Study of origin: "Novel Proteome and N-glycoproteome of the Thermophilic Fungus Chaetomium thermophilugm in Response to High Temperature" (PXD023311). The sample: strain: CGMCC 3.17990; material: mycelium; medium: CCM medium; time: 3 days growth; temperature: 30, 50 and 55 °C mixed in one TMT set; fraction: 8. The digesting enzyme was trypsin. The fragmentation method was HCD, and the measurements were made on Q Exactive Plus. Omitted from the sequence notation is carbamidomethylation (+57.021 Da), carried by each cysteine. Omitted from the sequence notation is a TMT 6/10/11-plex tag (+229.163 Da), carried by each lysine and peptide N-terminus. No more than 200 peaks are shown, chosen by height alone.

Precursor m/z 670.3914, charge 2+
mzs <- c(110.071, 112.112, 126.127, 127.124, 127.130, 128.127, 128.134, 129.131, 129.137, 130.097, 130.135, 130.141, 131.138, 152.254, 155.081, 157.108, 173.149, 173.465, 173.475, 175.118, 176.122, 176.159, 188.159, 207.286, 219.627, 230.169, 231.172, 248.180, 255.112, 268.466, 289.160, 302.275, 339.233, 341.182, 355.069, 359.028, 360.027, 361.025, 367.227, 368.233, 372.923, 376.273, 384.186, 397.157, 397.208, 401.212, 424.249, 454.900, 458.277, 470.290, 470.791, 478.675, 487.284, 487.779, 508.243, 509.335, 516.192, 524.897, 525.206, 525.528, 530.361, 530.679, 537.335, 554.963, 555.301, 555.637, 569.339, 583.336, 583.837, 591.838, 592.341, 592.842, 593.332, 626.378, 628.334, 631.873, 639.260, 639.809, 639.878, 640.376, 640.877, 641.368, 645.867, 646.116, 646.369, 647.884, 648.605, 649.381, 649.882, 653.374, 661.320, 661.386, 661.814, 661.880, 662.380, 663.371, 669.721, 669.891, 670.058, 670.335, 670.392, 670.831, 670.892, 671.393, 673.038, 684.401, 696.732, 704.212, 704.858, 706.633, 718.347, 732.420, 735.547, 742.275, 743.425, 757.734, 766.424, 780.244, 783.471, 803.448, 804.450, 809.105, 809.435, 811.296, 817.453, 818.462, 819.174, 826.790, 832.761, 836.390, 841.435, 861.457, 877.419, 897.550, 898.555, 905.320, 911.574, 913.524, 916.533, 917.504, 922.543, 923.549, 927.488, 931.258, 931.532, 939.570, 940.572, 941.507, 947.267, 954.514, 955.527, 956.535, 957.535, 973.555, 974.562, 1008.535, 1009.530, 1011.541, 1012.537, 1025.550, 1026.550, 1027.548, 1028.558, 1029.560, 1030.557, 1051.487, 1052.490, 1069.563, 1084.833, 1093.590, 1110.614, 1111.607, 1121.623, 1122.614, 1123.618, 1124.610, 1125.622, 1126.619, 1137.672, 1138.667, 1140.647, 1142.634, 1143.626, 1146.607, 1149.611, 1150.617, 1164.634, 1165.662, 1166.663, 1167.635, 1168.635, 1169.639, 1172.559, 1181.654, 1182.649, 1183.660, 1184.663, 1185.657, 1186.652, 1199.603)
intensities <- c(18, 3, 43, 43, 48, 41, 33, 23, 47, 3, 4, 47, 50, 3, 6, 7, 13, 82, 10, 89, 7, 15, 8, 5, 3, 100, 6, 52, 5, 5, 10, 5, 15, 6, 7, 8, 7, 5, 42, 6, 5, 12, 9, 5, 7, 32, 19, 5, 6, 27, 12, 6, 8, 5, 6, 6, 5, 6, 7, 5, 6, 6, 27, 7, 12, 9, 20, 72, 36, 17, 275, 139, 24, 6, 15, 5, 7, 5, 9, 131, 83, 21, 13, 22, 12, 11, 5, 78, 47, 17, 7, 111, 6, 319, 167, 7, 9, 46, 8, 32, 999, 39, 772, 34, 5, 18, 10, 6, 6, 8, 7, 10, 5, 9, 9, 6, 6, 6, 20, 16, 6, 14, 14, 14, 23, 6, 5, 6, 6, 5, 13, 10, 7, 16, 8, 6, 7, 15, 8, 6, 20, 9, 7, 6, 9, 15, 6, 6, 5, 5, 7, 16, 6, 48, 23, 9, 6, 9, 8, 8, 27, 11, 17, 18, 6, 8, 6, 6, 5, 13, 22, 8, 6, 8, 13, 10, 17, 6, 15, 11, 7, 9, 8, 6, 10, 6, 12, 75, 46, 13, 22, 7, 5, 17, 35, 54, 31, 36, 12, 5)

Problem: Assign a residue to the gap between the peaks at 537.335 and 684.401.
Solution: Taking the difference yields 147.066, in agreement with phenylalanine (F), residue mass 147.068.

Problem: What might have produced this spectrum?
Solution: {"HGIFVRPER": "99%"}

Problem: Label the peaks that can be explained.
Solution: 110.071 is immonium H; 126.127 is tag reporter; 127.124 is tag reporter; 127.130 is tag reporter; 128.127 is tag reporter; 128.134 is tag reporter; 129.131 is tag reporter; 129.137 is tag reporter; 130.135 is tag reporter; 130.141 is tag reporter; 131.138 is tag reporter; 157.108 is y1-18; 175.118 is y1; 176.122 is y1+i; 230.169 is cleaved tag; 231.172 is cleaved tag+i; 339.233 is a1; 367.227 is b1; 368.233 is b1+i; 384.186 is y3-17; 401.212 is y3; 424.249 is b2; 470.290 is b6^2; 470.791 is b6^2+i; 487.284 is y8^2; 509.335 is a3; 537.335 is b3; 583.336 is b8^2; 583.837 is b8^2+i; 661.386 is parent-18^2; 661.880 is parent-17^2; 662.380 is parent-17^2+i; 670.392 is parent^2; 670.892 is parent^2+i; 671.393 is parent^2+2i; 684.401 is b4; 783.471 is b5; 803.448 is y6; 804.450 is y6+i; 911.574 is a6; 916.533 is y7; 922.543 is b6-17; 923.549 is b6-17+i; 939.570 is b6; 940.572 is b6+i; 956.535 is y8-17; 957.535 is y8-17+i; 973.555 is y8; 974.562 is y8+i; 1137.672 is a8; 1138.667 is a8+i; 1165.662 is b8; 1166.663 is b8+i

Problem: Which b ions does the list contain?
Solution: b1, b2, b3, b4, b5, b6 and b8.

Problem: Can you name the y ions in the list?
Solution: y1, y3, y6, y7 and y8.

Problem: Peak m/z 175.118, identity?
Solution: The signal at m/z 175.118 is annotated y1: the last residue (R), charge 1+.

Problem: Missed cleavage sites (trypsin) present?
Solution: No site was missed.